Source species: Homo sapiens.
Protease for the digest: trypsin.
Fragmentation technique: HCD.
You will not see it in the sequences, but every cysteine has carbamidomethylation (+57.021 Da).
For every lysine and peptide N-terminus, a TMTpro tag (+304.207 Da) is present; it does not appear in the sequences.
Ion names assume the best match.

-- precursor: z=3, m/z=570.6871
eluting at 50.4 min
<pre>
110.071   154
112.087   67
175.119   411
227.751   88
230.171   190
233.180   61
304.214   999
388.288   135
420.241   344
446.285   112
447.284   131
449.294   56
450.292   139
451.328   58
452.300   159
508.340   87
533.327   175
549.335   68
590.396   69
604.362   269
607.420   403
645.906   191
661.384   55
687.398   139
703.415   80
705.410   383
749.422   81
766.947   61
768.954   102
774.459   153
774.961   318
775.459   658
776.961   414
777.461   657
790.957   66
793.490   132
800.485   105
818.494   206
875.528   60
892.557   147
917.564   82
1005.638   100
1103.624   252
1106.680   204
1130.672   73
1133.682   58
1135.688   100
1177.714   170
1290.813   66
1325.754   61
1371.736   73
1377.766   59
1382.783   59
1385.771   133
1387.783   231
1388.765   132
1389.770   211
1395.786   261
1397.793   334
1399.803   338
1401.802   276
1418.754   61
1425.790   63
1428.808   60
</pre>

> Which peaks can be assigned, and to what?
m/z 304.214: y2²⁺
m/z 175.119: y1
m/z 607.420: y2
m/z 420.241: b1
m/z 1103.624: b7
m/z 645.906: y8²⁺
m/z 533.327: b2
m/z 1177.714: y7
m/z 590.396: y2-NH3
m/z 112.087: imm(R-NH3)
m/z 1290.813: y8
m/z 661.384: b3

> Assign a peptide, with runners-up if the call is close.
DLQIESLKR
Confidence: very likely, 95%

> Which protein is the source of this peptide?
Huntingtin-interacting protein 1-related protein (HIP1R, O75146), residues 353 to 361.

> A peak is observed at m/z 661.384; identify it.
The peak at m/z 661.384 belongs to b3, i.e. the first 3 residues (DLQ), charge 1+.

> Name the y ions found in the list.
y1, y2, y7 and y8.